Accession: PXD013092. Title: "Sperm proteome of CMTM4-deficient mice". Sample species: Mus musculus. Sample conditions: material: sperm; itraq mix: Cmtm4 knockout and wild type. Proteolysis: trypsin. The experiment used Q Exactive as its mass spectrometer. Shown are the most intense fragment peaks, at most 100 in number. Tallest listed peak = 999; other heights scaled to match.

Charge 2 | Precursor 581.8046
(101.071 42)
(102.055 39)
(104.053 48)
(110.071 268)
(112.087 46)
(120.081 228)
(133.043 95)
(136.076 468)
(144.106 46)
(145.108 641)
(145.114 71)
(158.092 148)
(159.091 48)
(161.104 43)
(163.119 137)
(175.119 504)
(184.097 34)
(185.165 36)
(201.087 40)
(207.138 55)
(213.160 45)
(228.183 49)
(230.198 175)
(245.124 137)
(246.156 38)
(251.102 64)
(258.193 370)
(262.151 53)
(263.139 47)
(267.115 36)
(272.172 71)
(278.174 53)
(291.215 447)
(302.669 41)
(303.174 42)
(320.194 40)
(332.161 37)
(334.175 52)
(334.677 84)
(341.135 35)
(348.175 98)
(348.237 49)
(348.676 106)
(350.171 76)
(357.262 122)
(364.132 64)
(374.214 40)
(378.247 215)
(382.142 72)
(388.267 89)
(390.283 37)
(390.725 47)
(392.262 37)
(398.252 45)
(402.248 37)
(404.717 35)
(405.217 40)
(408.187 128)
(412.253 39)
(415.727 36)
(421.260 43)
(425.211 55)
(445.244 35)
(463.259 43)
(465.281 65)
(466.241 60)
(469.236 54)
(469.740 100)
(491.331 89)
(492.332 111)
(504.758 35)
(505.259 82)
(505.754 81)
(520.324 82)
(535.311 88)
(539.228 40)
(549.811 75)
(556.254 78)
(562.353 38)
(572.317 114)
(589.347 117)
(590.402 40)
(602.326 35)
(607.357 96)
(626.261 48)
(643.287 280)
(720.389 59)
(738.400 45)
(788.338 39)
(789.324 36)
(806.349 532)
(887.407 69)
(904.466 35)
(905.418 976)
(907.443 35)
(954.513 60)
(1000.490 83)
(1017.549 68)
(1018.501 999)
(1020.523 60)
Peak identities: 175.119 = y1, 262.151 = y2, 425.211 = y3, 556.254 = y4, 643.287 = y5, 806.349 = y6, 905.418 = y7, 258.193 = b1, 357.262 = b2, 520.324 = b3, 607.357 = b4, 738.400 = b5, 158.092 = y1-17, 245.124 = y2-17, 408.187 = y3-17, 539.228 = y4-17, 626.261 = y5-17, 788.338 = y6-18, 789.324 = y6-17, 887.407 = y7-18, 589.347 = b4-18, 720.389 = b5-18, 230.198 = a1, 492.332 = a3, 251.102 = int. YS, 263.139 = int. VY, 332.161 = int. VYS-18, 350.171 = int. VYS, 364.132 = int. YSM-18, 382.142 = int. YSM, 104.053 = immonium M, 112.087 = immonium R-17, 136.076 = immonium Y, 145.108 = cleaved tag
Sequence: (+144.10)-IVYSMYSR
Estimated confidence: near certain
Other candidates: none found
Chemical formula: C50[13C]3H83N12[15N]O14S; Monoisotopic mass: 1161.5974 Da; Matched intensity: 51%; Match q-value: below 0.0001; From protein: Protein C-mannosyl-transferase DPY19L1 (Dpy19l1, A6X919); Organism: Mus musculus; Observed mass: 1161.595 Da; Residues the ladder does not order: none